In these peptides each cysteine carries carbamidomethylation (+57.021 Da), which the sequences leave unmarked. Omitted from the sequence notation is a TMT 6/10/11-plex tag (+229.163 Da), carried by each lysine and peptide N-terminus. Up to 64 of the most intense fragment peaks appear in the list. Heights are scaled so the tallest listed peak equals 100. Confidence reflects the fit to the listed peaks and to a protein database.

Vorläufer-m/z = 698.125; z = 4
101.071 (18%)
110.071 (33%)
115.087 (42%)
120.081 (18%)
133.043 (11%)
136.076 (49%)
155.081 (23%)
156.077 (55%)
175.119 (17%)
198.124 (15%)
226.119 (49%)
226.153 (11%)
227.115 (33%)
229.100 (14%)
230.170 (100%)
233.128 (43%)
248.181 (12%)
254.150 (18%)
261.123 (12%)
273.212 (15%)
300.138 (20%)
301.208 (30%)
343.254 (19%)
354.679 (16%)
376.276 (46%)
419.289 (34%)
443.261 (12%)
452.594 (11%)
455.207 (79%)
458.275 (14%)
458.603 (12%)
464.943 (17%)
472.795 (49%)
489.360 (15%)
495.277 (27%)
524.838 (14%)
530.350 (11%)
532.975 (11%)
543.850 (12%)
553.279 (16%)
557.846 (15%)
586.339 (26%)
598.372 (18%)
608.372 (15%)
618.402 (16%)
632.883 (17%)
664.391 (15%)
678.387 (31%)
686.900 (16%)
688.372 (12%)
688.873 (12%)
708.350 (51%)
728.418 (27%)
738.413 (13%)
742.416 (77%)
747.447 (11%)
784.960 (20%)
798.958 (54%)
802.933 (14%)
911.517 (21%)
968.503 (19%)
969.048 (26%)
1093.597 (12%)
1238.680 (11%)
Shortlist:
1. IHKPNFCQLPQPYPGVPMAH (almost certain, 99%)
Mods: only the fixed ones | Explained intensity: 62% | Backbone bonds with an ion: 12 of 19 | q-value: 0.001 | Cleavage: one end was not made by the enzyme
Annotation: {"imm. Q": 101.07, "imm. H": 110.07, "imm. F": 120.08, "imm. C(cam)": 133.04, "imm. Y": 136.08, "int PG": 155.08, "y1": 156.08, "int PQ-CO": 198.12, "int PQ": 226.12, "y2": 227.12, "int PM": 229.10, "whole tag": 230.17, "int PY-CO": 233.13, "int PGV": 254.15, "int PY": 261.12, "int PMA": 300.14, "b1": 343.25, "y7++": 354.68, "b3++": 419.29, "b7+++": 452.59, "y4": 455.21, "b8+++": 495.28, "b5++": 524.84, "b9+++": 532.98, "int PGVPMA": 553.28, "b6++": 598.37, "b7++": 678.39, "y7": 708.35, "b8++": 742.42, "b9++": 798.96, "b11++": 911.52}

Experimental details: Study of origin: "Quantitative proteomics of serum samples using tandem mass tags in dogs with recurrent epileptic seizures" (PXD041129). The sample analysed here came from Canis lupus. The sample: material: serum. Peptides were produced with trypsin as the protease. The instrument was Q Exactive.